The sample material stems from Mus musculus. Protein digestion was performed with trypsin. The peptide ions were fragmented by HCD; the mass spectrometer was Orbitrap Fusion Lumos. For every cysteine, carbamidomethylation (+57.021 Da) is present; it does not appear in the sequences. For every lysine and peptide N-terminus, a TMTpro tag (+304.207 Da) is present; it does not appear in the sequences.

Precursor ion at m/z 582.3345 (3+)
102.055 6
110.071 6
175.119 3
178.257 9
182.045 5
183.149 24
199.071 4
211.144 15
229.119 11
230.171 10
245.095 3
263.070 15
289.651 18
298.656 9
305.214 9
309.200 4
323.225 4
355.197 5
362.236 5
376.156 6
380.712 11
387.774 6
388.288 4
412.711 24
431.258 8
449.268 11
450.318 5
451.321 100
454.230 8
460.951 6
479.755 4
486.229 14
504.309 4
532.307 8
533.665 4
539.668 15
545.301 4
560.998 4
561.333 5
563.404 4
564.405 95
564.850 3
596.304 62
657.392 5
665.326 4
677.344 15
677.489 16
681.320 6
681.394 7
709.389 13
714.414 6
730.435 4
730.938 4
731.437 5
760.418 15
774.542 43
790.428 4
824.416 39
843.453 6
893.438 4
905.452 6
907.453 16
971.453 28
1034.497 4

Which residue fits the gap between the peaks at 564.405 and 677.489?
For a gap of 113.084, the match is leucine or isoleucine (L/I), with residue mass 113.084.

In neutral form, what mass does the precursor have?
The value is 1743.982 Da, the product of (m/z − 1.00728) and 3.

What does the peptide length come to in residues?
Its length is 10 residues.

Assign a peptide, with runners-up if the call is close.
GSM[+15.9949]IDM[+15.9949]PLLK, 99%

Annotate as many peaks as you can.
451.321	y1
564.405	y2
677.489	y3
774.542	y4
387.774	y4^2
362.236	b1
449.268	b2
596.304	b3
709.389	b4
824.416	b5
971.453	b6
431.258	b2-H2O
532.307	b3-CH4SO
760.418	b5-CH4SO
907.453	b6-CH4SO
681.394	a4
560.998	prec-CH4SO^3
183.149	PL-CO internal
211.144	PL internal
229.119	ID internal
245.095	M[+15.9949]P internal
263.070	DM[+15.9949] internal
376.156	M[+15.9949]ID internal
305.214	cleaved tag
561.333	prec-CH4SO^3 iso1